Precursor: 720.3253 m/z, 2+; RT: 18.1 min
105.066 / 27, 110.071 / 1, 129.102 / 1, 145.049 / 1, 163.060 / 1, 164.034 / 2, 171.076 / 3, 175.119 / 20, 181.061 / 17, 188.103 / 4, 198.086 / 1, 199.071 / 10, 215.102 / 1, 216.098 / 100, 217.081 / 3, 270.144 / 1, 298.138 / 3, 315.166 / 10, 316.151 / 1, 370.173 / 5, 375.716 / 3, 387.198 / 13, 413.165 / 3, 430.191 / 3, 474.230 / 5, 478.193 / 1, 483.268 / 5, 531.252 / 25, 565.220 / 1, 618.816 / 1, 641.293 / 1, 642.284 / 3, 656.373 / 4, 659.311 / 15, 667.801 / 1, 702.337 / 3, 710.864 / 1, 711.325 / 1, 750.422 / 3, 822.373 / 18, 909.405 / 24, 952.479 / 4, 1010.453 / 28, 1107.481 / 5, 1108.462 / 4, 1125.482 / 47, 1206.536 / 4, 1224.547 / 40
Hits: {"SQVDTSYQGSPDR": 0.99}
Mods: none | Chemical formula: C58H90N18O25 | Cleavages seen: 9 of 12 | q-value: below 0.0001 | From protein: SsuA/THI5-like domain-containing protein (FRAAL0148, Q0RUB6) | Neutral mass: 1438.636 Da
Assignments: 216.098 = b2, 1125.482 = y10, 1224.547 = y11, 1010.453 = y9, 531.252 = y5, 175.119 = y1, 822.373 = y7, 659.311 = y6, 387.198 = y3, 315.166 = b3, 199.071 = b2-NH3, 474.230 = y4, 370.173 = y3-NH3, 1108.462 = y10-NH3, 1206.536 = y11-H2O, 188.103 = a2, 642.284 = y6-NH3, 298.138 = b3-NH3, 413.165 = b4-NH3, 430.191 = b4, 217.081 = DT internal, 667.801 = y12-H2O^2, 198.086 = b2-H2O, 215.102 = VD internal, 711.325 = precursor-H2O^2, 316.151 = VDT internal

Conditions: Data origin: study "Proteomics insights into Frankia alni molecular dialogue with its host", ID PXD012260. The origin of the sample is Frankia alni ACN14a. Sample details: strain: ACN14a. Digestion of the proteins employed trypsin. Spectrometer: Q Exactive.